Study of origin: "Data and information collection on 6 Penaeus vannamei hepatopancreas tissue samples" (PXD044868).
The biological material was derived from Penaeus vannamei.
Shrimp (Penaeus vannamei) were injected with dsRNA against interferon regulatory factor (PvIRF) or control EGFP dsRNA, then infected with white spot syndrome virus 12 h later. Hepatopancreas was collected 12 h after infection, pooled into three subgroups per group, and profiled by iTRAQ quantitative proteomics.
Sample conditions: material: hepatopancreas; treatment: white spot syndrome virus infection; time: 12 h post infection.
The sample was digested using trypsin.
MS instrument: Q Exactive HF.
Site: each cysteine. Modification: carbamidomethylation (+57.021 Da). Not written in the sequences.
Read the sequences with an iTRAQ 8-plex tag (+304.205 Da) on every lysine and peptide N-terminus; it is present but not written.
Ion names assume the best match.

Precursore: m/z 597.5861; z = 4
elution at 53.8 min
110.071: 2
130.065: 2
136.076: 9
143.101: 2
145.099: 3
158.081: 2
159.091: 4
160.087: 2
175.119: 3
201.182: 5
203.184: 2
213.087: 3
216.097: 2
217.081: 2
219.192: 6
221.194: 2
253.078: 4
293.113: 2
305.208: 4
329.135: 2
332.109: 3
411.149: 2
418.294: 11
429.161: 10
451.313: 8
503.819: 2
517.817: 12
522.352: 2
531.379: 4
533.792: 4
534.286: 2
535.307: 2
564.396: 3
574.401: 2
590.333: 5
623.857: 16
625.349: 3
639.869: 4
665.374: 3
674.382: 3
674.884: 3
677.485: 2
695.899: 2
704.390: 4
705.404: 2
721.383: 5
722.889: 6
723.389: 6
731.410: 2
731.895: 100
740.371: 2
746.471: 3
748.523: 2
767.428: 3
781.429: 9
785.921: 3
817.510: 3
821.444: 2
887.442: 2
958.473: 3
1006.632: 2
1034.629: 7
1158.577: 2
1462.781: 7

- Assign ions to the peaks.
  - y1+ +R, 175.119
- y6++, 533.792
- y7++ +L, 590.333
- y8++ +V, 639.869
- y9++ +E, 704.390
- y10++ +Y, 785.921
- y11++ +A, 821.444
- b1+ +L, 418.294
- b2+ +I, 531.379
- b4+ +SQ, 746.471
- b5+ +A, 817.510
- immonium Y, 136.076

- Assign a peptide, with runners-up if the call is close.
  LISQAYEVLSNEEKR [very high]